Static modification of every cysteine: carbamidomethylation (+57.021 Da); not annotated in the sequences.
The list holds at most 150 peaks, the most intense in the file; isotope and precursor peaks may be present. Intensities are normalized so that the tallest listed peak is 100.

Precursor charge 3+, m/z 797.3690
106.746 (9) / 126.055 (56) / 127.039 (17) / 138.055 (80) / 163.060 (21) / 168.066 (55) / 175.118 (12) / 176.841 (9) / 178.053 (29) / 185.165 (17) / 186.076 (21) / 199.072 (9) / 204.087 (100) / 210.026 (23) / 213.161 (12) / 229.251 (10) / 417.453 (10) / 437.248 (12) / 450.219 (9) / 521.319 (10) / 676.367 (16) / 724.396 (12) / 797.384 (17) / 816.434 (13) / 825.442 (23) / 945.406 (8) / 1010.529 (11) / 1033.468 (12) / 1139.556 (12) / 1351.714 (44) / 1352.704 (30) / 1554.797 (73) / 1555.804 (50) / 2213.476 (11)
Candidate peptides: {"LVENATSLSYVR with an N-glycan of about 1038 Da, composition not settled": 0.90}
Observed mass: 2389.085 Da
Ion assignments: y1 at 175.118, y3 at 437.248, y6 at 724.396, y7 at 825.442, y9 at 1010.529, y10 at 1139.556, b2 at 213.161, a2 at 185.165, HexNAc fragment at 138.055, HexNAc-2H2O at 168.066, HexNAc-H2O at 186.076, HexNAc at 204.087, Y0^2+ at 676.367, Y0 at 1351.714, Y1 at 1554.797, Y1 M+1 at 1555.804

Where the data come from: Digested with trypsin. Setup: Q Exactive, HCD.